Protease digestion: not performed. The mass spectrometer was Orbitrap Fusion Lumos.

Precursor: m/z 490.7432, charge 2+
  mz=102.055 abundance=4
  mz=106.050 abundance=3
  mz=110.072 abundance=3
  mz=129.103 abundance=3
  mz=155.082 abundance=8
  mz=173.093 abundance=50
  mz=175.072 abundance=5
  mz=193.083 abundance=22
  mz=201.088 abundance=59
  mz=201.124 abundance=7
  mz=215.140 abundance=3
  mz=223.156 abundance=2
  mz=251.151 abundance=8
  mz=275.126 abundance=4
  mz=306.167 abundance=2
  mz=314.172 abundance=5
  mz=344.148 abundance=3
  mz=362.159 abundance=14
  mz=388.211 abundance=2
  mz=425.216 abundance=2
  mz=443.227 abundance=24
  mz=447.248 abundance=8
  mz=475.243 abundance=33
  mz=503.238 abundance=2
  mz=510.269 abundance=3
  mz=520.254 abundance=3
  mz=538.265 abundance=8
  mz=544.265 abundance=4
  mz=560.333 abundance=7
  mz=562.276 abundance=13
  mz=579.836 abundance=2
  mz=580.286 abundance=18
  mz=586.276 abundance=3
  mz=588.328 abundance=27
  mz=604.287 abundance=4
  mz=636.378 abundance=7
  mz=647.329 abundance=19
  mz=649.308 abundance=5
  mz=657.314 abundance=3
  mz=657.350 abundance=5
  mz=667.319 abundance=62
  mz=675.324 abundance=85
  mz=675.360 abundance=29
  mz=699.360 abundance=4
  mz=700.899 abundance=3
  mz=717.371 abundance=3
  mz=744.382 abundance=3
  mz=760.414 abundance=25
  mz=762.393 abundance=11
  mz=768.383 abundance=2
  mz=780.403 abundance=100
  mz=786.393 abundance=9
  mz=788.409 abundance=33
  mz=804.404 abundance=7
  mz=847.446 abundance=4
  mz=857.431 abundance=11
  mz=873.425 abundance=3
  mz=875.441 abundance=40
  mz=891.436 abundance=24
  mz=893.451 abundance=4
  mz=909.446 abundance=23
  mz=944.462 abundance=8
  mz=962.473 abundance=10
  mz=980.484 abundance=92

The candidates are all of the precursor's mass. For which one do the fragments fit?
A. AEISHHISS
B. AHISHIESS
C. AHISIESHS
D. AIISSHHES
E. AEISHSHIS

Option A. Matched b and y ions: 14 for A, 5 for B, 3 for C, 3 for D and 10 for E.

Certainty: 0.99
Fragment ions: 102.055 (imm(E)); 106.050 (y1); 110.072 (imm(H)); 173.093 (a2); 175.072 (y2-H2O); 193.083 (y2); 201.088 (b2); 201.124 (int IS); 223.156 (int HI-CO); 251.151 (int HI); 275.126 (int HH); 306.167 (y3); 314.172 (b3); 344.148 (int SHH-H2O); 362.159 (int SHH); 388.211 (int HHI); 425.216 (y4-H2O); 443.227 (y4); 475.243 (int ISHH); 510.269 (a5); 520.254 (b5-H2O); 538.265 (b5); 562.276 (y5-H2O); 580.286 (y5); 647.329 (a6); 649.308 (y6-H2O); 657.314 (b6-H2O); 667.319 (y6); 675.324 (b6); 760.414 (a7); 762.393 (y7-H2O); 780.403 (y7); 788.409 (b7); 847.446 (a8); 857.431 (b8-H2O); 875.441 (b8); 891.436 (y8-H2O); 909.446 (y8); 980.484 (prec)